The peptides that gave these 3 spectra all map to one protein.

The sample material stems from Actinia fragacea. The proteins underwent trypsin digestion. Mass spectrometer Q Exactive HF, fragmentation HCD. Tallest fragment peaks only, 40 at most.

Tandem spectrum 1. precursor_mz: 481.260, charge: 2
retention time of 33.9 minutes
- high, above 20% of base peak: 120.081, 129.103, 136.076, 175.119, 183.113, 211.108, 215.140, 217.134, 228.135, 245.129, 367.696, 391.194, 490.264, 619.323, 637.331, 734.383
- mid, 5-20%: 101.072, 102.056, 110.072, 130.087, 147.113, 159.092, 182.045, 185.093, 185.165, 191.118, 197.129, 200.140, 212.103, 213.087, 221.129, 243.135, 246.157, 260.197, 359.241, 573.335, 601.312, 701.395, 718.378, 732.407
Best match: LNPFVTDR
Chance of being right: 0.99
Ions assigned: 734.383 [y6] | 367.696 [y6++] | 637.331 [y5] | 175.119 [y1] | 120.081 [imm(F)] | 490.264 [y4] | 217.134 [int PF-CO] | 228.135 [b2] | 619.323 [y5-H2O] | 245.129 [int PF] | 391.194 [y3] | 211.108 [b2-NH3] | 200.140 [a2] | 212.103 [int NP]

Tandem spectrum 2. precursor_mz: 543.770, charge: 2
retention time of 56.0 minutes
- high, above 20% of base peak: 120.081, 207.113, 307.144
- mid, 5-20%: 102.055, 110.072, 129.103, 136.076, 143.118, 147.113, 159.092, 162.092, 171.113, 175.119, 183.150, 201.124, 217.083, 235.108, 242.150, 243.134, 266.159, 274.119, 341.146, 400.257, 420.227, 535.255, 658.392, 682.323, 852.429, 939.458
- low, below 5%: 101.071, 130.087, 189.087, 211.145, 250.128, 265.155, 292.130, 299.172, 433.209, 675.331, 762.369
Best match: FSGIFDIC(cam)K
Chance of being right: 0.99
Ions assigned: 120.081 [imm(F)] | 207.113 [a2] | 307.144 [y2] | 682.323 [y5] | 274.119 [b3-H2O] | 852.429 [y7] | 129.103 [y1-H2O] | 939.458 [y8] | 235.108 [b2] | 420.227 [y3] | 535.255 [y4] | 143.118 [int GI-CO] | 147.113 [y1] | 171.113 [int GI] | 433.209 [int GIFD] | 130.087 [y1-NH3] | 292.130 [b3]

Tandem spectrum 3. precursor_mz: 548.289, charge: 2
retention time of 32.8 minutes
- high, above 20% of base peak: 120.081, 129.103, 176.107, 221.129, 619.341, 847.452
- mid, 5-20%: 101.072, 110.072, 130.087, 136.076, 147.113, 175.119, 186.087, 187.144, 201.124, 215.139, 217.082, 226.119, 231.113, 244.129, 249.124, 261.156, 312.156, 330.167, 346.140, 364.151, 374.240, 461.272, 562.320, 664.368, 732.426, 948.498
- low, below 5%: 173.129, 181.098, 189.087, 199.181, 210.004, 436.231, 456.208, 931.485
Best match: FTDLGTSLNK
Chance of being right: 0.99
Ions assigned: 120.081 [imm(F)] | 221.129 [a2] | 847.452 [y8] | 619.341 [y6] | 129.103 [y1-H2O] | 732.426 [y7] | 261.156 [y2] | 249.124 [b2] | 346.140 [b3-H2O] | 364.151 [b3] | 948.498 [y9] | 312.156 [int TDL-H2O] | 147.113 [y1] | 201.124 [int SL] | 231.113 [b2-H2O] | 461.272 [y4] | 217.082 [int TD] | 562.320 [y5] | 130.087 [y1-NH3] | 374.240 [y3] | 330.167 [int TDL] | 244.129 [y2-NH3] | 189.087 [int TS] | 173.129 [int SL-CO]

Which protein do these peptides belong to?
Myb-like protein X (LOC116293919, A0A6P8HNM3, Actinia tenebrosa).

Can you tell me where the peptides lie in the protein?
LNPFVTDR (64-71), FSGIFDICK (185-193), FTDLGTSLNK (337-346).

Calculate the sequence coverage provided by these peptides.
27 of 577 residues (5%).